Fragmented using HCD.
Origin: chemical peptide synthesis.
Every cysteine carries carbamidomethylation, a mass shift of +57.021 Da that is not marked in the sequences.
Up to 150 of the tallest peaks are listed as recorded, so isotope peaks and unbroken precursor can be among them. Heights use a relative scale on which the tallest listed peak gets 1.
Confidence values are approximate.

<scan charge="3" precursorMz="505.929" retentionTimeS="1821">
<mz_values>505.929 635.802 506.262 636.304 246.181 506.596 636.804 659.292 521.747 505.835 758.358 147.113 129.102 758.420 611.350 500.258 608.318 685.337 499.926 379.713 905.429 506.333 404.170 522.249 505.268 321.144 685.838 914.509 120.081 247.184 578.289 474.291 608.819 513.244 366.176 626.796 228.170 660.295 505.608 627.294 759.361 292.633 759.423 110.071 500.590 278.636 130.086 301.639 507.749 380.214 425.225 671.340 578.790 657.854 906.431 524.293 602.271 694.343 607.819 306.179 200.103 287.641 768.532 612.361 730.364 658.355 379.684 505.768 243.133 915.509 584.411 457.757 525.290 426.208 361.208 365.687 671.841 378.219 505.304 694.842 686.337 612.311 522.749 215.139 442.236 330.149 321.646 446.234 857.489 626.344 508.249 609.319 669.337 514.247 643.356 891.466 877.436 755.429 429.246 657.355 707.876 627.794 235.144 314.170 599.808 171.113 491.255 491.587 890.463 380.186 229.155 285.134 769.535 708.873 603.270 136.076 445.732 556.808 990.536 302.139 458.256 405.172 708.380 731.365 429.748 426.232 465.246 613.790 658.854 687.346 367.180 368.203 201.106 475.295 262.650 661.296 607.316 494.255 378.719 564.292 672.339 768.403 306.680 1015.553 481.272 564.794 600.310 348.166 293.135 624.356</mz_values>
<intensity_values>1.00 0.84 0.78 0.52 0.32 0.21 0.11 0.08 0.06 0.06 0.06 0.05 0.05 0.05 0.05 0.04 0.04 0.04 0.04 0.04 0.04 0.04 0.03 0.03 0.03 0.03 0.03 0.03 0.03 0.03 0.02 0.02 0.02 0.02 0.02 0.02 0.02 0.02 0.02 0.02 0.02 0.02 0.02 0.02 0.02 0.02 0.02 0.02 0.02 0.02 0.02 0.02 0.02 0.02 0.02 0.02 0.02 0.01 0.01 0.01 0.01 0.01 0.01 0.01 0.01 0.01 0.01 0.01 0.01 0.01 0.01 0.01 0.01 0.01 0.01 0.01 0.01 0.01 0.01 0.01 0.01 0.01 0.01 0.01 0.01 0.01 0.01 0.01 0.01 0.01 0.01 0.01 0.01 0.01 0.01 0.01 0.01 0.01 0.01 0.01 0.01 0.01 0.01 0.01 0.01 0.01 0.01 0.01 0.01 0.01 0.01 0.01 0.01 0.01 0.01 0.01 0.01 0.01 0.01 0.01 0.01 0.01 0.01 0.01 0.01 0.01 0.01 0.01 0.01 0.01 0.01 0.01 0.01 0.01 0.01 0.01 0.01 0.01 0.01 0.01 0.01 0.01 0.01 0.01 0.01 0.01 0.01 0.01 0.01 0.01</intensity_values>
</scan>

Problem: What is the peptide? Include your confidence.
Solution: RSCPTGVFHLDVK
Reliability: 99%

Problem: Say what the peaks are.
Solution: 110.07 is H immonium; 120.08 is F immonium; 129.10 is y(1)-H2O; 130.09 is y(1)-NH3; 147.11 is y(1); 228.17 is y(2)-H2O; 229.16 is y(2)-NH3; 246.18 is y(2); 247.18 is y(2) 13C; 285.13 is internal FH; 292.63 is b(5)-H2O^2; 293.14 is b(5)-H2O^2 13C; 301.64 is b(5)^2; 302.14 is b(5)^2 13C; 306.18 is y(5)^2; 306.68 is y(5)^2 13C; 321.14 is b(6)-H2O^2; 321.65 is b(6)-H2O^2 13C; 330.15 is b(6)^2; 361.21 is y(3); 366.18 is internal HLD; 367.18 is internal HLD 13C; 379.68 is b(7)^2; 379.71 is y(6)^2; 380.19 is b(7)^2 13C; 380.21 is y(6)^2 13C; 404.17 is b(3); 405.17 is b(3) 13C; 429.25 is y(7)^2; 429.75 is y(7)^2 13C; 457.76 is y(8)^2; 458.26 is y(8)^2 13C; 465.25 is internal HLDV; 474.29 is y(4); 475.30 is y(4) 13C; 499.93 is precursor-H2O^3; 500.26 is precursor-NH3^3; 500.59 is precursor-NH3^3 13C; 505.93 is precursor^3; 506.26 is precursor^3 13C; 506.60 is precursor^3 13C2; 513.24 is internal FHLD; 514.25 is internal FHLD 13C; 521.75 is b(9)^2; 522.25 is b(9)^2 13C; 522.75 is b(9)^2 13C2; 556.81 is y(10)^2; 578.29 is b(10)^2; 578.79 is b(10)^2 13C; 602.27 is b(5); 603.27 is b(5) 13C; 611.35 is y(5); 626.80 is b(11)-H2O^2; 627.29 is b(11)-H2O^2 13C; 627.79 is b(11)-H2O^2 13C2; 635.80 is b(11)^2; 636.30 is b(11)^2 13C; 636.80 is b(11)^2 13C2; 659.29 is b(6); 660.30 is b(6) 13C; 661.30 is b(6) 13C2; 671.34 is y(12)-H2O^2; 671.84 is y(12)-H2O^2 13C; 672.34 is y(12)-H2O^2 13C2; 685.34 is b(12)^2; 685.84 is b(12)^2 13C; 686.34 is b(12)^2 13C2; 730.36 is a(7); 731.37 is a(7) 13C; 758.36 is b(7); 758.42 is y(6); 759.36 is b(7) 13C; 759.42 is y(6) 13C; 857.49 is y(7); 877.44 is a(8); 905.43 is b(8); 906.43 is b(8) 13C; 914.51 is y(8); 915.51 is y(8) 13C; 1015.55 is y(9)

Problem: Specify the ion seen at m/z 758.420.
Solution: At m/z 758.420: y(6), corresponding to the last 6 residues (FHLDVK), charge 1+.

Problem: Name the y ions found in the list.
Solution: y1, y2, y3, y4, y5, y6, y7, y8, y9 and y10.

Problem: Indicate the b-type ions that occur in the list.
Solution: b3, b5, b6, b7, b8, b9, b10, b11 and b12.